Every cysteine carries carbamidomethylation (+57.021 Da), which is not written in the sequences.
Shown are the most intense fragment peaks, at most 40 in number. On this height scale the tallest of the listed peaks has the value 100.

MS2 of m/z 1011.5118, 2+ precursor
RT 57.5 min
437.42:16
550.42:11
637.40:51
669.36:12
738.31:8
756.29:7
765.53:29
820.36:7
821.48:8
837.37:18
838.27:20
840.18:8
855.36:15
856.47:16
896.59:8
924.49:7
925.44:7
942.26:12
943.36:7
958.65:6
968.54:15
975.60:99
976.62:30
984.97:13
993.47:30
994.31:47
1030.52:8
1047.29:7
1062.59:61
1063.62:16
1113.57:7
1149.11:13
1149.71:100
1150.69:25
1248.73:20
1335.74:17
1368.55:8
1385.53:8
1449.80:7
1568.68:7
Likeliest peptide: ETIDNNSVSSPLQSLQQR[Label:13C(6)]
Conf.: almost certain, 99%
Competing matches: none close
Modifications: a heavy SILAC label on R18 | Matched intensity: 71% | Protein: Eukaryotic translation initiation factor 3 subunit E (Eif3e, P60229) | Location: 194-211 | Taxon: Mus musculus
Interpreted peaks:
437.42,y(3)
550.42,y(4)
637.40,y(5)
669.36,b(6)-H2O
756.29,b(7)-H2O
765.53,y(6)
840.18,y(15)++
855.36,b(8)-H2O
856.47,b(8)-NH3
896.59,y(16)++
958.65,y(8)-NH3
975.60,y(8)
976.62,y(8) iso1
1030.52,b(10)-NH3
1062.59,y(9)
1063.62,y(9) iso1
1149.71,y(10)
1150.69,y(10) iso1
1248.73,y(11)
1335.74,y(12)
1368.55,b(13)-NH3
1449.80,y(13)
1568.68,b(15)-NH3

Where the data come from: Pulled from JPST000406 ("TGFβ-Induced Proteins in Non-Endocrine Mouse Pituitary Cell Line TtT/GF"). The sample was obtained from Mus musculus. Digested with trypsin. These spectra were measured on LTQ Orbitrap. Expect fragment mass errors of up to 0.5 m/z.